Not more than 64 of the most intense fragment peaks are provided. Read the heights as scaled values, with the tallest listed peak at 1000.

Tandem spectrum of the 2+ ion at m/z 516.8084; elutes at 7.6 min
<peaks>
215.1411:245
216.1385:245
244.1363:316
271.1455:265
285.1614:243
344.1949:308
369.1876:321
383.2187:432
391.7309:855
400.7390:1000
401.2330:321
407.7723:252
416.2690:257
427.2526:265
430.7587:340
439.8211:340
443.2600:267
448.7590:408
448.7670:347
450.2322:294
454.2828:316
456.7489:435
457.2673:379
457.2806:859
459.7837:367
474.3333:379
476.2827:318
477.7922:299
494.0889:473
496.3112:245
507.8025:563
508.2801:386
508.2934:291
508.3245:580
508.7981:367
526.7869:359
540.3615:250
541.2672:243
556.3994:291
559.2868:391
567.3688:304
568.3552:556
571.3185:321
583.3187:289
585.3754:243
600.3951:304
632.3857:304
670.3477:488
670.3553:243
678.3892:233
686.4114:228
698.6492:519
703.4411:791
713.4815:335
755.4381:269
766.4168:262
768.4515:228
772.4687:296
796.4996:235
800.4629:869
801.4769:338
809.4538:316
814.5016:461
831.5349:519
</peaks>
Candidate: NSKQTKLLT (almost certain)
Modifications: none; Formula: C44H81N13O15; Calculated monoisotopic mass: 1031.5975 Da; Matched intensity: 42%; Bond coverage: 7 of 8; Neutral mass: 1031.602 Da; Order taken from the database: Q4-T5
Assignments:
215.1411,y2-H2O+
271.1455,b5-H2O++
344.1949,b6++
391.7309,b7-H2O++
400.7390,b7++
416.2690,y7++
448.7670,b8-NH3++
457.2806,b8++
459.7837,y8++
474.3333,y4+
507.8025,precursor-H2O++
508.2934,precursor-NH3++
508.7981,precursor-NH3++ isotope
541.2672,b5-H2O+
559.2868,b5+
670.3553,b6-NH3+
686.4114,y6-NH3+
703.4411,y6+
772.4687,a7+
800.4629,b7+
814.5016,y7-NH3+
831.5349,y7+

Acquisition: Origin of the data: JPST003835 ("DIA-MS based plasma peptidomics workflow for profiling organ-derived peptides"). The sample originates from Mus musculus. Sample details: material: liver; extract: endogenous peptide extract. The analysis was done without digesting the sample with a protease. The instrument in this experiment was timsTOF HT.